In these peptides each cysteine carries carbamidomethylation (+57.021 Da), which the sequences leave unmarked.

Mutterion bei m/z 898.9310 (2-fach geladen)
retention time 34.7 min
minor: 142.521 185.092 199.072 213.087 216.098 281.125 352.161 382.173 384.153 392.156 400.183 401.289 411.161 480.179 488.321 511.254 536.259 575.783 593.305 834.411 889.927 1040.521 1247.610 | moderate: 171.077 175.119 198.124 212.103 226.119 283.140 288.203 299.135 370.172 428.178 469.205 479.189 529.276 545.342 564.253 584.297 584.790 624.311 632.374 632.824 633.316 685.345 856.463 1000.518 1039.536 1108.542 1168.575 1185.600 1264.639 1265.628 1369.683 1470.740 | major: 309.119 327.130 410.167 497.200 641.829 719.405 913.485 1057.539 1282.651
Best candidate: [Gln->pyro-Glu]-QSQTSPQGSGHSSGSILR
Est. probability: 0.99
Elemental formula: C72H117N25O29; Precursor mass error: +1.4 ppm; Cleavages seen: 16 of 17; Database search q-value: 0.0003; Protein: Chemotaxis protein CheA (cheA, F7IW68); Neutral mass: 1795.847 Da; Order not shown by the fragments: Q1-S2
Annotation: 171.08 -> a2, 175.12 -> y1, 185.09 -> internal SP, 198.12 -> internal PQ-CO, 199.07 -> b2, 216.10 -> internal SQ, 226.12 -> internal PQ, 283.14 -> internal PQG, 288.20 -> y2, 299.14 -> a3, 309.12 -> b3-H2O, 327.13 -> b3, 370.17 -> internal SPQG, 400.18 -> a4, 401.29 -> y3, 410.17 -> b4-H2O, 428.18 -> b4, 488.32 -> y4, 497.20 -> b5-H2O, 529.28 -> y11^2+, 545.34 -> y5, 564.25 -> internal PQGSGH, 584.30 -> y12-H2O^2+, 584.79 -> y12-NH3^2+, 593.31 -> y12^2+, 632.37 -> y6, 632.82 -> y13-H2O^2+, 633.32 -> y13-NH3^2+, 641.83 -> y13^2+, 685.35 -> y14^2+, 719.41 -> y7, 834.41 -> y17-H2O^2+, 856.46 -> y8, 889.93 -> parent-H2O^2+, 913.49 -> y9, 1000.52 -> y10, 1039.54 -> y11-H2O, 1040.52 -> y11-NH3, 1057.54 -> y11, 1168.58 -> y12-NH3, 1185.60 -> y12, 1264.64 -> y13-H2O, 1265.63 -> y13-NH3, 1282.65 -> y13, 1369.68 -> y14, 1470.74 -> y15

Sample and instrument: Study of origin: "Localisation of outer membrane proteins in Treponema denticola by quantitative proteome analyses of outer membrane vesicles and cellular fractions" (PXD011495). Sample from Treponema denticola ATCC 35405. Experimental condition: strain: ATCC 35405. Enzymatic digestion was performed using trypsin. MS2 spectra: HCD, acquired on Q Exactive.